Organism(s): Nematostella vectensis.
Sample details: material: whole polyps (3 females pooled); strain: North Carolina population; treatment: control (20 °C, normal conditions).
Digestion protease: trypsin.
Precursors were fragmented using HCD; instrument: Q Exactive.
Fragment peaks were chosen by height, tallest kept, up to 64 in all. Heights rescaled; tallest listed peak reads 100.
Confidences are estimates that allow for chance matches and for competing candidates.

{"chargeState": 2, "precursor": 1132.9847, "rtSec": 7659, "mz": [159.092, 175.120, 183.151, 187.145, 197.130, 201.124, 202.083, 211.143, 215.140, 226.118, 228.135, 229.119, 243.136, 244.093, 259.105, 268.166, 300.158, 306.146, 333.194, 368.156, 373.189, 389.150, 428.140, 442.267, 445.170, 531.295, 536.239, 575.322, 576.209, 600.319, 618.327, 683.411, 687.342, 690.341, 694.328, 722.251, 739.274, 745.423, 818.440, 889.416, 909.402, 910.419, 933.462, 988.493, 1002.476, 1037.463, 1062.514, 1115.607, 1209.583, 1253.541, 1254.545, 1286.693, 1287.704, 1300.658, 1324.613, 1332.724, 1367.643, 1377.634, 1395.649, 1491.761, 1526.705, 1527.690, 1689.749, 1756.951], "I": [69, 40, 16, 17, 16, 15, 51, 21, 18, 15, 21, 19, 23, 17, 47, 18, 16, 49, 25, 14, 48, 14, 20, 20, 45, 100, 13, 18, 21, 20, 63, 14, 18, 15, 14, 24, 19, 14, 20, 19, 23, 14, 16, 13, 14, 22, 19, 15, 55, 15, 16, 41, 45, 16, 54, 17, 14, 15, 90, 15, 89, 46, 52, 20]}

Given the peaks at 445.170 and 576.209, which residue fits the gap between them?
Delta = 131.039; match: methionine (M) (residue mass 131.040).

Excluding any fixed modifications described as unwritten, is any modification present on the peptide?
None.

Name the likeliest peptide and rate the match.
NSGADMYMADFEDSLSPTWK [99%]

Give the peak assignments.
159.092 = W immonium | 201.124 = internal SL | 202.083 = b2+ | 244.093 = internal GAD | 259.105 = b3+ | 333.194 = y2+ | 428.140 = b5-NH3+ | 445.170 = b5+ | 531.295 = y4+ | 576.209 = b6+ | 600.319 = y5-H2O+ | 618.327 = y5+ | 722.251 = b7-NH3+ | 739.274 = b7+ | 818.440 = y7+ | 933.462 = y8+ | 1062.514 = y9+ | 1209.583 = y10+ | 1324.613 = y11+ | 1377.634 = y12-H2O+ | 1395.649 = y12+ | 1689.749 = y14+

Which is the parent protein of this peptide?
Malate synthase (NEMVEDRAFT_v1g160432, A7RM90), residues 103 to 122.

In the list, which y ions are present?
y2, y4, y5, y7, y8, y9, y10, y11, y12 and y14.

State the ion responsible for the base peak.
m/z 531.295 is assigned as y4+, that is, the last 4 residues (PTWK), charge 1+.

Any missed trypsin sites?
No, none.